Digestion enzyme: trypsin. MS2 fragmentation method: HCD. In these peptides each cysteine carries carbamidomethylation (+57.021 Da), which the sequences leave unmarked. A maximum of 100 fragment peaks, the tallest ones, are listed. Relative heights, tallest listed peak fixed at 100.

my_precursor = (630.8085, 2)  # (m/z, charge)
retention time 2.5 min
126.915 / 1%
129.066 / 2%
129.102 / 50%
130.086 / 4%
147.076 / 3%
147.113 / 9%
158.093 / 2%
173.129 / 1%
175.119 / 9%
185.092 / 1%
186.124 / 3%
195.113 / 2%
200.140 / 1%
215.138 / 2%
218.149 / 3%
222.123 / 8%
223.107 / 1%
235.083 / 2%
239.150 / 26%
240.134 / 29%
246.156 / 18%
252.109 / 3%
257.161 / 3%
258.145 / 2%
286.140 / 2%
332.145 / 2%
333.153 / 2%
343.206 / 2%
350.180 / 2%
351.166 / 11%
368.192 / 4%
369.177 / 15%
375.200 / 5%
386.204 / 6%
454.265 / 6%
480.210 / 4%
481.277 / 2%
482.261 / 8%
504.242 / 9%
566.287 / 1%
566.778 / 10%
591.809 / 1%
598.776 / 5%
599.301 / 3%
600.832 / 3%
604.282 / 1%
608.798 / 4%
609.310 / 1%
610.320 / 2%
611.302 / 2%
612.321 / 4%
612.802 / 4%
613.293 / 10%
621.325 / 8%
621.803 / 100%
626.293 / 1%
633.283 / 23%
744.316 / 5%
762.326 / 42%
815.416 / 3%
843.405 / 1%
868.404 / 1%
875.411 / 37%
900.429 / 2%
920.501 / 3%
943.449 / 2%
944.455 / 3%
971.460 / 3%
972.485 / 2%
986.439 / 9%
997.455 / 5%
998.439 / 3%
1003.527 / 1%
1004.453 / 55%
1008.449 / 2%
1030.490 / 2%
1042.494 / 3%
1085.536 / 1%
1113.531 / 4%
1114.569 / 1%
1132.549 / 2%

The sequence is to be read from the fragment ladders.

The 2+ precursor at m/z 630.8085 corresponds to a neutral mass of 1259.602 Da.

For the y series, read from the C-terminus and start from water plus a proton (19.018):
y1 175.119: +156.101 = R
y2 246.156: +71.037 = A
y3 375.200: +129.044 = E
y4 504.242: +129.042 = E
y5 633.283: +129.041 = E
y6 762.326: +129.043 = E
y7 875.411: +113.085 = L/I
y8 1004.453: +129.042 = E
y9 1132.549: +128.096 = K
Step from the last y ion to MH+: 128.06 = Q

The b-ion series, read from the N-terminus, with a start of 1.007 (one proton):
b2 257.161: +256.154 = perhaps K + Q (order unknown)
b3 386.204: +129.043 = E

Match: QKEIEEEEAR, calculated mass 1259.599 Da. Note that the steps do not separate L from I.

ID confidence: 99%
Ions assigned: 158.093 (y1-NH3+), 175.119 (y1+), 239.150 (b2-H2O+), 240.134 (b2-NH3+), 246.156 (y2+), 257.161 (b2+), 258.145 (KE internal), 368.192 (b3-H2O+), 369.177 (b3-NH3+), 375.200 (y3+), 386.204 (b3+), 481.277 (b4-H2O+), 482.261 (b4-NH3+), 504.242 (y4+), 566.778 (y9++), 610.320 (b5-H2O+), 611.302 (b5-NH3+), 621.803 (precursor-H2O++), 633.283 (y5+), 744.316 (y6-H2O+), 762.326 (y6+), 868.404 (b7-H2O+), 875.411 (y7+), 986.439 (y8-H2O+), 997.455 (b8-H2O+), 998.439 (b8-NH3+), 1004.453 (y8+), 1132.549 (y9+)